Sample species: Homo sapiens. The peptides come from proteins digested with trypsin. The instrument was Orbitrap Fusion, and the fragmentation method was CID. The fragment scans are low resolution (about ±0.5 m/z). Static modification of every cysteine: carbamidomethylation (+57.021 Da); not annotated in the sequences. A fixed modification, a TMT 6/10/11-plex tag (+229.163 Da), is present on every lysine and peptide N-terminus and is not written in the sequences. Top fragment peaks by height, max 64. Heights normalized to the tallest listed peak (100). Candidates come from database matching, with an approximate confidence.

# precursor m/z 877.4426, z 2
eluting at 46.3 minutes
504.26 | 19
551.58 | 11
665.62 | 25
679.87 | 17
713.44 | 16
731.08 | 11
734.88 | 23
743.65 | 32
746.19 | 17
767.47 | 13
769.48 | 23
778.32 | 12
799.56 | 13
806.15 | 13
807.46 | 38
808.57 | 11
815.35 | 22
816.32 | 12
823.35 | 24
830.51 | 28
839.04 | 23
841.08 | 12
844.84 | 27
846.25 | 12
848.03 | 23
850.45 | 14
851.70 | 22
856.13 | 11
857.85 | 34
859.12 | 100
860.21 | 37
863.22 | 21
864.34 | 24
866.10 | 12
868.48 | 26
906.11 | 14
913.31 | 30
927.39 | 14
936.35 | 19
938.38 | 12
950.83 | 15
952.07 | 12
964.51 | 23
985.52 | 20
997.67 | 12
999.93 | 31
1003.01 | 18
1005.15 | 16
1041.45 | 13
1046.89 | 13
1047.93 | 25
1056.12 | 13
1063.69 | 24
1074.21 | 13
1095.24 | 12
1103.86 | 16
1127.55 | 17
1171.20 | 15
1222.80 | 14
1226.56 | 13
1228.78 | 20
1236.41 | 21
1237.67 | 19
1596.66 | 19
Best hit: GPGGSQGSQGPSPQGAR
Estimated confidence: probable, 90%
Chemical formula: C68[13C]4H117N24[15N]O26; Theoretical neutral mass: 1752.8706 Da; Mass error: +0.0 ppm; Share of listed intensity explained: 9%; Backbone bonds with an ion: 3 of 16; Protein: Non-structural maintenance of chromosomes element 3 homolog (NSMCE3, Q96MG7); Position in protein: 53-69; Organism: Homo sapiens; Residues the ladder does not order: G1-Q6, G7-Q9, G10-S12, P13-R17
Labelled peaks:
713.44	b6
769.48	y8
868.48	p-H2O++
985.52	b9
1041.45	y11
1226.56	b12